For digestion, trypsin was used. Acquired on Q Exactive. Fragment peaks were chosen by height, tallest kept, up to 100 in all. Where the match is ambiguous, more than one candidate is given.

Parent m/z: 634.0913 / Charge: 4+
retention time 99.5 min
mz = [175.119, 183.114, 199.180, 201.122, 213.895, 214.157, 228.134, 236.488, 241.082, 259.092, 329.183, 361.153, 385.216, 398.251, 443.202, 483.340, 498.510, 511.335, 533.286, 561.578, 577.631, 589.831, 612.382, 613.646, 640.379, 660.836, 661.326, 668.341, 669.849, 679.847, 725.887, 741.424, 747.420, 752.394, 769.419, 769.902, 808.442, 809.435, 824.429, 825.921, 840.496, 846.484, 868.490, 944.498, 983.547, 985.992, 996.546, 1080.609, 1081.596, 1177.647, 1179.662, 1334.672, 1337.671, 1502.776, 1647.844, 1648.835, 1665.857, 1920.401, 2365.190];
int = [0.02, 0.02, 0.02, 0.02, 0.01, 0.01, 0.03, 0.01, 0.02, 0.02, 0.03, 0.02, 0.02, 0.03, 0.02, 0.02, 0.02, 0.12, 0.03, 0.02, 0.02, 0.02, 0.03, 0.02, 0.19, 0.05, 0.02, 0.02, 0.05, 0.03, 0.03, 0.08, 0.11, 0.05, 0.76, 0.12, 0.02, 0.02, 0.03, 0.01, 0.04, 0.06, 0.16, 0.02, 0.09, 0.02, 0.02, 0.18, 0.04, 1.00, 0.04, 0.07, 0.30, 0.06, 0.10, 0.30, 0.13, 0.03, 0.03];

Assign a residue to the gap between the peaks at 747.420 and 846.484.
Delta = 99.064; match: valine (V) (residue mass 99.068).

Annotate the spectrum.
175.119: y1, 183.114: int SI-H2O, 201.122: int SI, 228.134: int VQ, 241.082: int EE-H2O, 259.092: int EE, 329.183: int QSI, 361.153: int SIC[Carbamidomethyl], 385.216: b6 2+, 398.251: b3, 483.340: a4, 511.335: b4, 533.286: y4, 589.831: b10-H2O 2+, 612.382: a5, 640.379: b5, 660.836: y11-NH3 2+, 669.849: b11-H2O 2+, 725.887: y12 2+, 741.424: a6, 747.420: y6, 752.394: b6-NH3, 769.419: b6, 824.429: y14-H2O 2+, 840.496: a7, 846.484: y7, 868.490: b7, 944.498: b16 2+, 983.547: y8, 996.546: b8, 1080.609: y9, 1177.647: y10, 1337.671: y11, 1647.844: y14-H2O, 1648.835: y14-NH3, 1665.857: y14

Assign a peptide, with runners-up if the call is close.
RQLLEEVQSIC[Carbamidomethyl]PPHVTIMQVR
Confidence in the match: very strong, 99%
Also possible: none

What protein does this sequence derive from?
UTP--glucose-1-phosphate uridylyltransferase (galU, A0A0F6B246, Salmonella typhimurium), residues 88 to 108; number of other genes with the same peptide: 3.

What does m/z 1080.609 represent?
What appears at m/z 1080.609 is y9, namely the last 9 residues (PHVTIMQVR), charge 1+.

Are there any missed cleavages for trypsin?
1 left uncut: after R1.